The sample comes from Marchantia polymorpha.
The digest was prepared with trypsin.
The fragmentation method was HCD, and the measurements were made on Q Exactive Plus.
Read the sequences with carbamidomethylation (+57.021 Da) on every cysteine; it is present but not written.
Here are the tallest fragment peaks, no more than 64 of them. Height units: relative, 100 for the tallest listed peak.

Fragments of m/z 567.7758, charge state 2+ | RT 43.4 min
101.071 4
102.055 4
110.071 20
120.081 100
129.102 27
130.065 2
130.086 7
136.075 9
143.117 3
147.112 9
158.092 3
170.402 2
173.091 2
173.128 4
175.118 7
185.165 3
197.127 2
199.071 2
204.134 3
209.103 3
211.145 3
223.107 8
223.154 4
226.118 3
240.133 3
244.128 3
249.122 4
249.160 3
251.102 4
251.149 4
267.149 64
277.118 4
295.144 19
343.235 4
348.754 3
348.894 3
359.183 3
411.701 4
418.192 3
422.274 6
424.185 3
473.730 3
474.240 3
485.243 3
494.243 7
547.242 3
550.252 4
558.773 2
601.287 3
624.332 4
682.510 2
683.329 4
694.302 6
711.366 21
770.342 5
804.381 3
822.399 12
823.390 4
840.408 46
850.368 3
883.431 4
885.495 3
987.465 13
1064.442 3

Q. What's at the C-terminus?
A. K (lysine).

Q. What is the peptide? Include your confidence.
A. FFESSDKFK
Match probability: 0.99
Competing matches: none

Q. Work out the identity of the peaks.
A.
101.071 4 n/a
102.055 4 immonium E
110.071 20 n/a
120.081 100 immonium F
129.102 27 y1-H2O
130.065 2 n/a
130.086 7 y1-NH3
136.075 9 n/a
143.117 3 n/a
147.112 9 y1
158.092 3 n/a
170.402 2 n/a
173.091 2 n/a
173.128 4 n/a
175.118 7 n/a
185.165 3 n/a
197.127 2 n/a
199.071 2 n/a
204.134 3 n/a
209.103 3 n/a
211.145 3 n/a
223.107 8 n/a
223.154 4 n/a
226.118 3 n/a
240.133 3 n/a
244.128 3 internal-DK
249.122 4 internal-FE-CO
249.160 3 n/a
251.102 4 n/a
251.149 4 n/a
267.149 64 a2
277.118 4 internal-FE
295.144 19 b2
343.235 4 n/a
348.754 3 n/a
348.894 3 n/a
359.183 3 n/a
411.701 4 y7-H2O²⁺
418.192 3 internal-SSDK
422.274 6 y3
424.185 3 b3
473.730 3 n/a
474.240 3 n/a
485.243 3 n/a
494.243 7 y8²⁺
547.242 3 n/a
550.252 4 n/a
558.773 2 precursor-H2O²⁺
601.287 3 n/a
624.332 4 y5
682.510 2 n/a
683.329 4 n/a
694.302 6 n/a
711.366 21 y6
770.342 5 n/a
804.381 3 n/a
822.399 12 y7-H2O
823.390 4 n/a
840.408 46 y7
850.368 3 n/a
883.431 4 n/a
885.495 3 n/a
987.465 13 n/a
1064.442 3 n/a

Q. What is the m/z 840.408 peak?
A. Peak m/z 840.408 -> y7: the last 7 residues (ESSDKFK), charge 1+.

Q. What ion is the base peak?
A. m/z 120.081 is due to immonium F, that is, the immonium ion of phenylalanine.

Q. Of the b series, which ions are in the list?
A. b2 and b3.